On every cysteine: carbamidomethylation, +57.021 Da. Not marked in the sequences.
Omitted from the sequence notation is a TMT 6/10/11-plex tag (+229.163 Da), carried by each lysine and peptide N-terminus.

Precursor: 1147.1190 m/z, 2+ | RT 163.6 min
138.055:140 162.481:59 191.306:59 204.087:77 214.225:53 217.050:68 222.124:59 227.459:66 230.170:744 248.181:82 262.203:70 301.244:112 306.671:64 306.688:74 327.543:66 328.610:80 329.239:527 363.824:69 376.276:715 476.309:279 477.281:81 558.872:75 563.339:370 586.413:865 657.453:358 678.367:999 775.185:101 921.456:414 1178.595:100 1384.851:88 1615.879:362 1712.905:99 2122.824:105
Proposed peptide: VFSN[Deamidated]GADLSGVTEEAPLK
P(correct): 0.99
Chemical formula: C96[13C]8H167N21[15N]2O34
Precursor mass error: -0.9 ppm
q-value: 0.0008
Protein: Alpha-1-antitrypsin (SERPINA1, P01009)
Residues: 335-352
Species: Homo sapiens
Fragment assignments:
| m/z | ion |
|---|---|
| 230.170 | whole tag |
| 301.244 | a1 |
| 329.239 | b1 |
| 376.276 | y1 |
| 476.309 | b2 |
| 563.339 | b3 |
| 586.413 | y3 |
| 657.453 | y4 |
| 678.367 | b4 |
| 921.456 | b7 |
| 1178.595 | b10 |
| 1615.879 | y14 |
| 1712.905 | y15-H2O |

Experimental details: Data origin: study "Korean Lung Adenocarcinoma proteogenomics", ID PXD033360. Sample origin: Homo sapiens. Conditions of this sample: material: lung tissue; clinical group: never-smoker lung adenocarcinoma without EGFR or ALK alteration; extract: tryptic peptides, high-pH reversed-phase fraction, global proteome; fraction: 16. Proteins were proteolysed with trypsin. Precursors were fragmented using HCD; instrument: Q Exactive.